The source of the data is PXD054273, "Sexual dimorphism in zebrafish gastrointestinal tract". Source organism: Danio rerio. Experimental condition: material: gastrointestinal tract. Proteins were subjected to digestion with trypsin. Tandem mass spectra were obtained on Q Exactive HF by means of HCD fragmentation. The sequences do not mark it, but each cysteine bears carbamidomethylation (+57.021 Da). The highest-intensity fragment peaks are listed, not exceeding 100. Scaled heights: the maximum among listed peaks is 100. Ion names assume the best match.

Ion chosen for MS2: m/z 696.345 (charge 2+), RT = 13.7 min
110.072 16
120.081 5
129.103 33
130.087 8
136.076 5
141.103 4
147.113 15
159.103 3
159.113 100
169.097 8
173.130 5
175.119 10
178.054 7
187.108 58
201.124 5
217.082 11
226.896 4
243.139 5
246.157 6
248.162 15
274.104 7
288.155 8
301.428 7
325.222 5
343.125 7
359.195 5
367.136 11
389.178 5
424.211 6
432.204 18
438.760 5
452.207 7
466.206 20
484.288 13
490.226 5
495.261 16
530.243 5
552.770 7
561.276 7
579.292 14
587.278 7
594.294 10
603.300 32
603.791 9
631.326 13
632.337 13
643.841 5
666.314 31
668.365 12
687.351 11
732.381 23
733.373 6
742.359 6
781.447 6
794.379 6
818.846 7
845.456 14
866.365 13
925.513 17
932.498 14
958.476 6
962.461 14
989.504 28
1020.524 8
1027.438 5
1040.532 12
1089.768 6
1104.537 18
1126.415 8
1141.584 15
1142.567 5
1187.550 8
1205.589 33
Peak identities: y(1) +K at 147.113; y(2) +T at 248.162; y(4) +HV at 484.288; y(5) +M[+15.9949] at 631.326; y(6) +T at 732.381; y(7) +L at 845.456; y(8) +S at 932.498; y(9) +G at 989.504; y(9)++ at 495.261; y(10) +D at 1104.537; y(10)++ at 552.770; y(11) +T at 1205.589; y(11)++ at 603.300; b(2) +SV at 187.108; b(3) +T at 288.155; y(1)-H2O at 129.103; y(1)-NH3 at 130.087; y(9)-CH4SO at 925.513; y(10)-CH4SO at 1040.532; y(11)-CH4SO at 1141.584; y(11)-H2O++ at 594.294; b(2)-H2O at 169.097; b(10)-H2O at 1027.438; a(2) at 159.113; prec-H2O++ at 687.351; int. VT-CO at 173.130; int. VT at 201.124; int. TD at 217.082; int. TDG at 274.104; int. GSLT at 359.195; imm H at 110.072
Ranked matches:
- SVTDGSLTM[+15.9949]HVTK (prob. 99%)
PTMs: oxidation on M9 | Explained intensity: 62% | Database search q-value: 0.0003 | Taxon: Danio rerio | Observed mass: 1390.675 Da | Cleavage: one end was not made by the enzyme